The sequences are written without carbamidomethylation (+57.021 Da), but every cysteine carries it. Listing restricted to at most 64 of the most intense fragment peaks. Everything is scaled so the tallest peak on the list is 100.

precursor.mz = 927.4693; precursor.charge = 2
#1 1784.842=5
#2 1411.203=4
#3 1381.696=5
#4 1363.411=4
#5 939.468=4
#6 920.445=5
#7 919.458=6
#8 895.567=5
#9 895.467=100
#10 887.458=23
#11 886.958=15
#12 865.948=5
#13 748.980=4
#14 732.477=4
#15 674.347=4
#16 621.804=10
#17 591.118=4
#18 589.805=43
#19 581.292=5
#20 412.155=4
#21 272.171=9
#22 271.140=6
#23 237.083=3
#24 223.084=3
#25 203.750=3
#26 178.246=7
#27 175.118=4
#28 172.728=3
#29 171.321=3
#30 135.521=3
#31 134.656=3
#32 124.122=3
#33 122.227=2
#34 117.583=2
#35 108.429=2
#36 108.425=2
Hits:
* AAQLIDM[Oxidation]RQHHGAHPR [good]
Chemical formula: C77H124N30O22S
Precursor mass error: +0.7 ppm
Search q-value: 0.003
Assignments:
175.118 → y1
272.171 → y2
674.347 → y6
939.468 → y8
621.804 → y10++
271.140 → b3
589.805 → y10-CH4SO++
895.467 → parent-CH4SO++

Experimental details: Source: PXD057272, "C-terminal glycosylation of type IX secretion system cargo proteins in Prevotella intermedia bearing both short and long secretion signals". Organism(s): Prevotella intermedia ATCC 25611 = DSM 20706. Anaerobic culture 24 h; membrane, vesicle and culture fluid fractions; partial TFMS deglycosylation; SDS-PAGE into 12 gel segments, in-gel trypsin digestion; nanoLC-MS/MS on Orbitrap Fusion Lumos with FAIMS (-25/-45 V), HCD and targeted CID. Peptides were produced with trypsin as the protease. Acquisition was done on Orbitrap Fusion Lumos.